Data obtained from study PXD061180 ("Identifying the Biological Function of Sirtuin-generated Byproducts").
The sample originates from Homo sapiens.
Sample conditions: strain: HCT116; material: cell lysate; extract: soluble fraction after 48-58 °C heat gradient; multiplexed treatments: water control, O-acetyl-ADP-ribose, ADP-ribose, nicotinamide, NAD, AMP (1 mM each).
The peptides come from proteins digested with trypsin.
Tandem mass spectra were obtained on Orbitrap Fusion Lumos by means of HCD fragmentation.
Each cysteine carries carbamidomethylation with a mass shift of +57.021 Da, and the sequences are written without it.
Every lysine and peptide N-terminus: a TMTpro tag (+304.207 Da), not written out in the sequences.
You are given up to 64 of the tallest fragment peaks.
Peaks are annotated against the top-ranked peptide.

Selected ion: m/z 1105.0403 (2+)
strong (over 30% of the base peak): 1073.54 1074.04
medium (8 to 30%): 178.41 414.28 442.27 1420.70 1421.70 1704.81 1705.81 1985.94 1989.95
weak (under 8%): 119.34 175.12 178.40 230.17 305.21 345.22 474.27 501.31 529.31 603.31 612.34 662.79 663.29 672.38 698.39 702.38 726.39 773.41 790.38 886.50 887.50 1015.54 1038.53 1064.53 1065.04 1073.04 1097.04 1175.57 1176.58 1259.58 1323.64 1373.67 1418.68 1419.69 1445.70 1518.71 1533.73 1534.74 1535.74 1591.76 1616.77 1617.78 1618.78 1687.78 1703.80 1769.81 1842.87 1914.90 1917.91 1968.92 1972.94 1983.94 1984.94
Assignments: {"175.12": "y1 +R", "345.22": "y3 +AV", "474.27": "y4 +E", "603.31": "y5 +E", "702.38": "y6 +V", "773.41": "y7 +A", "886.50": "y8 +I", "1015.54": "y9 +E", "1175.57": "y10 +C", "1419.69": "y12 +PF", "1533.73": "y13 +N", "442.27": "b1 +H", "529.31": "b2 +S", "790.38": "b4 +M(+15.99)N", "1616.77": "y14-CH4SO", "1703.80": "y15-CH4SO", "612.34": "b3-CH4SO", "726.39": "b4-CH4SO", "1259.58": "b8-CH4SO", "414.28": "a1", "501.31": "a2", "1073.04": "precursor-CH4SO 2+", "305.21": "whole tag", "887.50": "y8 M+1", "1420.70": "y12 M+1", "1421.70": "y12 M+2"}
Proposed sequence: HSM(+15.99)NPFCEIAVEEAVR [0.99]
Modified residues: oxidation on M3 | Calculated mass: 2208.0628 Da | Mass error: +1.5 ppm | Bond coverage: 13 of 15 | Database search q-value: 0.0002 | Protein match: Electron transfer flavoprotein subunit beta (ETFB, P38117) | Protein's organism: Homo sapiens | Order not shown by the fragments: P5-F6, A14-V15